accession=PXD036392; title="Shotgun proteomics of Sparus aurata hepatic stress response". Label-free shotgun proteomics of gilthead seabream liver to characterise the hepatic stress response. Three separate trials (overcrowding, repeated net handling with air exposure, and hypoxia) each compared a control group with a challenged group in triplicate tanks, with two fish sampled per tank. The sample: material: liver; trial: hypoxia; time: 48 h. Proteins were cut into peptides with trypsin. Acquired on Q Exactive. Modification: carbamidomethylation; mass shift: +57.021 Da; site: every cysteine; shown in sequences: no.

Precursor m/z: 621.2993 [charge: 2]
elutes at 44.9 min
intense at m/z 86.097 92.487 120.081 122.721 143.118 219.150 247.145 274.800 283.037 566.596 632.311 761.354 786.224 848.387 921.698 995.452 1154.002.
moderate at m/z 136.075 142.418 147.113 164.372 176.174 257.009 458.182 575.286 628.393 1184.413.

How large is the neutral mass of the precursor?
1240.584 Da, found by subtracting 1.00728 from the m/z and multiplying the difference by 2.

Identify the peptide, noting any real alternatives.
* VFFSEGSQANR: 99%

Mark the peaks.
y5	575.286
y6	632.311
y7	761.354
y8	848.387
y9	995.452
b2	247.145
a2	219.150
F immonium	120.081

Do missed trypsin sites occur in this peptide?
Zero.

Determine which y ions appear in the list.
y5, y6, y7, y8 and y9.